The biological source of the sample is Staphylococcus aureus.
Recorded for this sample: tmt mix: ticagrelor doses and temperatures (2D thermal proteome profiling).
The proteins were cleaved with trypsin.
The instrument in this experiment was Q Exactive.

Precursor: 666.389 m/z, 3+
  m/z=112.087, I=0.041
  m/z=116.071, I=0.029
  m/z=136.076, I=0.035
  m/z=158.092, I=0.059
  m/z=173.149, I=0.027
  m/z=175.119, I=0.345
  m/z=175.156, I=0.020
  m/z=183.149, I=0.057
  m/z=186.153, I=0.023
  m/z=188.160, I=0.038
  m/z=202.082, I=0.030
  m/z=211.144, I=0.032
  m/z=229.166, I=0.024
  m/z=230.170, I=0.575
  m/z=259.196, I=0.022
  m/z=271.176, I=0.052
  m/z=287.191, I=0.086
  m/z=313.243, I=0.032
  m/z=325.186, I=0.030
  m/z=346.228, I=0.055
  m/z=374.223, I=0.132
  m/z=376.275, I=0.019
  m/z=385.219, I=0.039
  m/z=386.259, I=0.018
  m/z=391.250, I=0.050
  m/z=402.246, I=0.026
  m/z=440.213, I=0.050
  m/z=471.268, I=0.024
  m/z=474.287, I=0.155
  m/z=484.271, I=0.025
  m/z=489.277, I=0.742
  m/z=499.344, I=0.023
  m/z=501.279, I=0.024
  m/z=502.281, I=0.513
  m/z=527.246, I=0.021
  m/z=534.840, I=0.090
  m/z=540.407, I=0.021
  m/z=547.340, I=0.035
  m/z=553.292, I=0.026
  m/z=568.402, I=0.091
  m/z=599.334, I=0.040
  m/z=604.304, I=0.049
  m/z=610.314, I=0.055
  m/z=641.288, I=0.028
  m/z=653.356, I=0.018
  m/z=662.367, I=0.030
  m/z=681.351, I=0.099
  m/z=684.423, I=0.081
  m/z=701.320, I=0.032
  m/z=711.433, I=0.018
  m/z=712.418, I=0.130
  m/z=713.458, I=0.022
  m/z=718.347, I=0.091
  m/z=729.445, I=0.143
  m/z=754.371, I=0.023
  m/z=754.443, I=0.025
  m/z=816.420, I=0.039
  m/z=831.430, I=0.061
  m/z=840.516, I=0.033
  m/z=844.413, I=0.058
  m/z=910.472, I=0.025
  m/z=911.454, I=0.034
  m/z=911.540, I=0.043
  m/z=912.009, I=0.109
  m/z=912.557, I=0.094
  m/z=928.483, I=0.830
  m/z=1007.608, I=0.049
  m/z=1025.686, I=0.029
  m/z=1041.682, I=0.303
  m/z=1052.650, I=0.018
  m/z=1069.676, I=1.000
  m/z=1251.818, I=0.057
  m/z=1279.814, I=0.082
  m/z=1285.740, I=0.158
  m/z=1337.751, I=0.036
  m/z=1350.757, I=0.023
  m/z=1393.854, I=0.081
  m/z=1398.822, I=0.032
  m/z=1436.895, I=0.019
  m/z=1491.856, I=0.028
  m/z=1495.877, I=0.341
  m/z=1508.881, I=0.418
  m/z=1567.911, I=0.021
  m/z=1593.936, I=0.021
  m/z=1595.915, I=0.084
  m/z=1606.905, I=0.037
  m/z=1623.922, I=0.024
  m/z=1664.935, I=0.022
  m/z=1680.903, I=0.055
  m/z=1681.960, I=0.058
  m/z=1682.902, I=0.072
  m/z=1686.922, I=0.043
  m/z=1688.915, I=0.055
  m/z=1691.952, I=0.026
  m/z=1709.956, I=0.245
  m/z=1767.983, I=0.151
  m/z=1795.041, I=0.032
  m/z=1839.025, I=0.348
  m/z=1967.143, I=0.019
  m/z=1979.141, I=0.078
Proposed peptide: [TMT6plex]-GSQPLK[TMT6plex]PLNDSNLR
Estimated confidence: 99%
Other contenders: none found
Modified residues: a TMT 6/10/11-plex tag on the N-terminus and a TMT 6/10/11-plex tag on K6
Chemical formula: C81[13C]8H151N23[15N]2O26
Calculated mass: 1996.1471 Da
Intensity explained: 76%
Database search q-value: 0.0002
Precursor neutral mass: 1996.145 Da
Marked peaks:
112.087  imm(R-NH3)
158.092  y1-NH3
175.119  y1
183.149  internal-PL-CO
202.082  internal-SN
211.144  internal-PL
230.170  tag ion
259.196  a1
271.176  y2-NH3
287.191  b1
325.186  internal-PLN
346.228  a2
374.223  b2
385.219  y3-NH3
402.246  y3
440.213  internal-PLND
471.268  y4-H2O
474.287  a3
484.271  b3-H2O
489.277  y4
502.281  b3
527.246  internal-PLNDS
568.402  internal-PLK[TMT6plex]
599.334  b4
604.304  y5
641.288  internal-PLNDSN
684.423  a5
701.320  y6-NH3
712.418  b5
718.347  y6
831.430  y7
910.472  y8-H2O
911.454  y8-NH3
928.483  y8
1041.682  a6
1052.650  b6-NH3
1069.676  b6
1251.818  a8
1279.814  b8
1285.740  y9
1393.854  b9
1398.822  y10
1491.856  b10-NH3
1495.877  y11
1508.881  b10
1567.911  a11
1595.915  b11
1606.905  y12-NH3
1623.922  y12
1681.960  a12
1691.952  b12-H2O
1709.956  b12